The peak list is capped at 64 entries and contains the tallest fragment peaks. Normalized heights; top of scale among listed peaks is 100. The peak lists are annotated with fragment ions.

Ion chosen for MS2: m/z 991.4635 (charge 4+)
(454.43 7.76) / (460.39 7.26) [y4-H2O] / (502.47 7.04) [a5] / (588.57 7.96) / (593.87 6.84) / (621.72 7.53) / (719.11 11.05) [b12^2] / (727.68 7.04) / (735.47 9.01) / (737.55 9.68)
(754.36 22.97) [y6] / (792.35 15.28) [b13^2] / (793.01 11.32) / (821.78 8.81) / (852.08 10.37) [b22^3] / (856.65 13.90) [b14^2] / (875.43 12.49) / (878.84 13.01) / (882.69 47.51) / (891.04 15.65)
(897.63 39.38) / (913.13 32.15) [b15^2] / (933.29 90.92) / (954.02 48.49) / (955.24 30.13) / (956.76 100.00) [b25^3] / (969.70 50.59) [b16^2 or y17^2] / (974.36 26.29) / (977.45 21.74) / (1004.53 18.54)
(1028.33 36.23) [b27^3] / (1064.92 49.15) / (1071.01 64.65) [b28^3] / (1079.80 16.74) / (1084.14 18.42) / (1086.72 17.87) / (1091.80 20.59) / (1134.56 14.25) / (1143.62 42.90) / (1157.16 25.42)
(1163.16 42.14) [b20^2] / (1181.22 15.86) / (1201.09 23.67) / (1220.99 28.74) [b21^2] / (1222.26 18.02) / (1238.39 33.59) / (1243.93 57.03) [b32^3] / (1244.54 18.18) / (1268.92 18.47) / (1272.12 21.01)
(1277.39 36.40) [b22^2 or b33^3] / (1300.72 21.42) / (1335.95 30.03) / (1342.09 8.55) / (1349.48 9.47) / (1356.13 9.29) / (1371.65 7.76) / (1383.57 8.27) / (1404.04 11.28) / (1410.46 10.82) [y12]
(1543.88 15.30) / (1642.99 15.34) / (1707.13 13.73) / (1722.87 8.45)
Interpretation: EIVTSNHFNHQEFQIISGDQDIKDALTQFENETD (confidence 90%)
PTMs: none
Formula: C171H256N46O63
Precursor mass error: +0.2 ppm
Explained intensity: 36%
Protein match: Uncharacterized protein (NWMN_2048, A0A0H3KI18)
Protein positions: 188-221
Observed mass: 3961.825 Da

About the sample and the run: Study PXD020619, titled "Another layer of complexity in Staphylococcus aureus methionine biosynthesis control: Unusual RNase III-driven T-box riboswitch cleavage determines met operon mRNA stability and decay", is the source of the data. The sample was taken from Staphylococcus aureus subsp. aureus str. Newman. Enzyme: trypsin. Fragment tolerance: 0.5 m/z.